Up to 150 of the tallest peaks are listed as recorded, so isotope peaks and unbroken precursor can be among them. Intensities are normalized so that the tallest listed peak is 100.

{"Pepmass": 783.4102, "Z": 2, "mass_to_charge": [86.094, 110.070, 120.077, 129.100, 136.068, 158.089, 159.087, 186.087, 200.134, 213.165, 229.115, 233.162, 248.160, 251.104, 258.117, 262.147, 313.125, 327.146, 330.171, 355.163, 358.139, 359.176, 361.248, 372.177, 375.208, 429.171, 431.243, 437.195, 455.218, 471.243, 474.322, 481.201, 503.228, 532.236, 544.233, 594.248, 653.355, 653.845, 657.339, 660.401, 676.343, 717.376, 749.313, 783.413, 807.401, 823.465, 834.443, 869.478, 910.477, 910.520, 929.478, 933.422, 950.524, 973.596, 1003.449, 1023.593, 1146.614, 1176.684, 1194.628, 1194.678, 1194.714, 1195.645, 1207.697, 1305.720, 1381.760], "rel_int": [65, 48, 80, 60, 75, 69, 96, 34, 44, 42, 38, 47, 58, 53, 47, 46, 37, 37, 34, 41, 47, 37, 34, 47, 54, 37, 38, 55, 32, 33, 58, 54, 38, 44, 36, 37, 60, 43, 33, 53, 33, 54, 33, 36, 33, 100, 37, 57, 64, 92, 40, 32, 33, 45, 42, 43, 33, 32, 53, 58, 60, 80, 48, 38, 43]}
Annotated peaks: 86.09 [L/I immonium] | 186.09 [b2] | 248.16 [y2] | 361.25 [y3] | 474.32 [y4] | 660.40 [y6] | 717.38 [y13-H2O++] | 823.47 [y7] | 910.48 [y8] | 1194.63 [y11]
Peptide matches:
1. NAWGNLSYADLITK - 99%
Calculated mass: 1564.7886 Da; Explained intensity: 18%; Bond coverage: 8 of 13; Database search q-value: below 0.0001; Observed mass: 1564.806 Da

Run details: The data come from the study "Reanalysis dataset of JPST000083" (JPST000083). The sample was taken from Homo sapiens. Conditions of this sample: strain: 414C2 induced pluripotent stem cell line; material: cells. Proteolytic enzyme: trypsin. Acquisition instrument: TripleTOF 5600.